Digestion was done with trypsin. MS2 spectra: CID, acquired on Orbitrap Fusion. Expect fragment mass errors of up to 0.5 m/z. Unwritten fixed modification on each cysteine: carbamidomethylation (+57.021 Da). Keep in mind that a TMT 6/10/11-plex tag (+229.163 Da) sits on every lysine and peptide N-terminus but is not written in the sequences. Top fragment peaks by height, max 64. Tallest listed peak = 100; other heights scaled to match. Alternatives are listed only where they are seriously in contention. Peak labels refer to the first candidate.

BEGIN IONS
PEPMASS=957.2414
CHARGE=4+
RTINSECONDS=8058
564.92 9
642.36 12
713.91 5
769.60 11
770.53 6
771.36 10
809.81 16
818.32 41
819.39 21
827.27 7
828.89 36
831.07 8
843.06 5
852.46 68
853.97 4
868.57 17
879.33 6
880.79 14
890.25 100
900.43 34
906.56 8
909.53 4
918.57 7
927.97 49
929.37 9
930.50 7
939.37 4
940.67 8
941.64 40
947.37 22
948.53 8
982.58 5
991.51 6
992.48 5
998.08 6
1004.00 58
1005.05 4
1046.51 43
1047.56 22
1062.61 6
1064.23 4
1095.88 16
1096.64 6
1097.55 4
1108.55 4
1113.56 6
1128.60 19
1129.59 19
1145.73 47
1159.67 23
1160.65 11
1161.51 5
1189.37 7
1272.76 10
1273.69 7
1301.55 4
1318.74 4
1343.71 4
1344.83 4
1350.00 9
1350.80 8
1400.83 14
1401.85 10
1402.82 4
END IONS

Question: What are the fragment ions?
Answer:
564.92 → b8^2
642.36 → b4
769.60 → y14^2
771.36 → b5
818.32 → y7
819.39 → y7 M+1
828.89 → b20^3
852.46 → b21^3
868.57 → y16^2
890.25 → b22^3
900.43 → y24^3
927.97 → b23^3
929.37 → y8-H2O
947.37 → y8
948.53 → y8 M+1
991.51 → b7
1004.00 → b25^3
1046.51 → y9
1047.56 → y9 M+1
1095.88 → b17^2
1128.60 → b8 or y20^2
1159.67 → y10
1160.65 → y10 M+1
1272.76 → y11
1273.69 → y11 M+1
1343.71 → y12
1350.00 → y24^2
1400.83 → y13
1401.85 → y13 M+1

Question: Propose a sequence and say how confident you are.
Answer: ALIDEGYHPPTM[Oxidation]YFPLVVHGALLVEPSENESR - 99%